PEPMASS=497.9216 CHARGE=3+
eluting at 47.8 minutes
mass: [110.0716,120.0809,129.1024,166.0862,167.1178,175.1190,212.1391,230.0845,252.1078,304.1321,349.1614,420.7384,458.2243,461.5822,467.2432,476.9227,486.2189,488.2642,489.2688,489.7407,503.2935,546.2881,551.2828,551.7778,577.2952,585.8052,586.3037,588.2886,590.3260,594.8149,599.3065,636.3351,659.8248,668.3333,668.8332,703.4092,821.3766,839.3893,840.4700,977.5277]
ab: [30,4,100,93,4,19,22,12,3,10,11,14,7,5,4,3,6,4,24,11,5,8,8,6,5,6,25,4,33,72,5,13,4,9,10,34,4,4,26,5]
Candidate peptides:
1) [Carbamidomethyl]-VM[Oxidation]PNHHLSQTVR 85%
Formula: C62H102N22O19S
Monoisotopic mass: 1490.7412 Da
Mass error: +1.2 ppm
Share of listed intensity explained: 71%
Cleavages seen: 9 of 11
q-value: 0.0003
Measured neutral mass: 1490.743 Da
Order not shown by the fragments: Q9-V11
Assignments: 175.12 y1+ | 503.29 y4+ | 590.33 y5+ | 703.41 y6+ | 840.47 y7+ | 420.74 y7++ | 977.53 y8+ | 489.27 y8++ | 546.29 y9++ | 594.81 y10++ | 668.33 y11++ | 304.13 b2+ | 585.81 y10-H2O++ | 586.30 y10-NH3++ | 636.34 y11-CH4SO++ | 659.82 y11-NH3++ | 588.29 b5-CH4SO+ | 129.10 a1+ | 252.11 int(NH) | 349.16 int(PNH) | 486.22 int(PNHH) | 599.31 int(PNHHL) | 110.07 imm H | 668.83 y11++ isotope

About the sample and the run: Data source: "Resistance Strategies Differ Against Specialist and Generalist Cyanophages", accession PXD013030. Recorded for this sample: organism: Synechococcus; treatment: cyanophage infection. Proteolytic enzyme: trypsin. Spectra were recorded on Q Exactive using HCD fragmentation.